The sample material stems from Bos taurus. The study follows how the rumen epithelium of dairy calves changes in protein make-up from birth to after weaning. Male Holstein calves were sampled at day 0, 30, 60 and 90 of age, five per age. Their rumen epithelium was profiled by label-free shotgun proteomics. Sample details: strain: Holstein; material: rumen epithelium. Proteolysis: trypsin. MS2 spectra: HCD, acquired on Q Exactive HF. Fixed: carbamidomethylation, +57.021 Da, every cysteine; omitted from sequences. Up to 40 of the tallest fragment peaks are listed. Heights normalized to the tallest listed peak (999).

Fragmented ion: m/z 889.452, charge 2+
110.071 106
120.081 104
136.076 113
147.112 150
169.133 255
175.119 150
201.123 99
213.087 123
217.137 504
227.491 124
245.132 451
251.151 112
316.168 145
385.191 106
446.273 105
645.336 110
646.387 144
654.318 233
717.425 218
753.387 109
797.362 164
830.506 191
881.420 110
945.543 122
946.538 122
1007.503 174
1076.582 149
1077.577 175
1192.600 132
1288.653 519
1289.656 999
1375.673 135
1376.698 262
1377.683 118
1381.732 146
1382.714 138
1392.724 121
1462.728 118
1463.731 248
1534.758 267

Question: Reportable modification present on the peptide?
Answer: Nope.

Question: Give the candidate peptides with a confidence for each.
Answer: IMASSPDMDLATVSALR
Posterior probability: 90%

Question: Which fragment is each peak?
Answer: 1288.653 [y12] | 217.137 [a2] | 245.132 [b2] | 717.425 [y7] | 830.506 [y8] | 1077.577 [y10 isotope] | 175.119 [y1] | 1076.582 [y10] | 316.168 [b3] | 646.387 [y6] | 1375.673 [y13] | 946.538 [y9 isotope] | 945.543 [y9] | 1462.728 [y14] | 385.191 [b4-H2O] | 446.273 [y4]

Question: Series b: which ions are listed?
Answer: b2 and b3.

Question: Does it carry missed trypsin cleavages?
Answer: There are none.

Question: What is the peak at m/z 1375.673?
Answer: m/z 1375.673 = y13; the last 13 residues (SPDMDLATVSALR), charge 1+.